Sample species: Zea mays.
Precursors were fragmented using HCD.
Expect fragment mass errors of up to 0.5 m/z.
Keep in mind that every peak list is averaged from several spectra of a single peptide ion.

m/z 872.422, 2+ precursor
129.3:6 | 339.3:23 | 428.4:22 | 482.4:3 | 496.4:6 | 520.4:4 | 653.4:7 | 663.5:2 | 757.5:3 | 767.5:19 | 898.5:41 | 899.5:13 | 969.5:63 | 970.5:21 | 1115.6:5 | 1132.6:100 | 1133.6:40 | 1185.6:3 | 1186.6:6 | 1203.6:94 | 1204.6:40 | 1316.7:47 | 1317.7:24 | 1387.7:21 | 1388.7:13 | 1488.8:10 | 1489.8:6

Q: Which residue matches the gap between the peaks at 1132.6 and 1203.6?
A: Measured gap 71.0 versus residue mass 71.0: a match to alanine (A).

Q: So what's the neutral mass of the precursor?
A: Applying (m/z − 1.00728) × 2 yields 1742.829 Da.

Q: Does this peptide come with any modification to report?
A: No, nothing to report.

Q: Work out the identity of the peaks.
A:
mz,ion
339.3,b4-H2O
428.4,b5
520.4,y4-H2O
653.4,y5
757.5,b8-H2O
767.5,y6
898.5,y7
899.5,y7+i
969.5,y8
970.5,y8+i
1115.6,y9-NH3
1132.6,y9
1133.6,y9+i
1185.6,y10-H2O
1186.6,y10-NH3
1203.6,y10
1204.6,y10+i
1316.7,y11
1387.7,y12
1388.7,y12+i
1488.8,y13
1489.8,y13+i

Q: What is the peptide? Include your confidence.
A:
1) AALTALAYAMNDEFSR, probability 0.99

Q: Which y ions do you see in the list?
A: y5, y6, y7, y8, y9, y10, y11, y12 and y13.

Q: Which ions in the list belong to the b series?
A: b5.

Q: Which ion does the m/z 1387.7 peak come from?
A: m/z 1387.7 = y12; the last 12 residues (ALAYAMNDEFSR), charge 1+.

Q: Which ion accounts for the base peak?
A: m/z 1132.6: y9, the last 9 residues (YAMNDEFSR), charge 1+.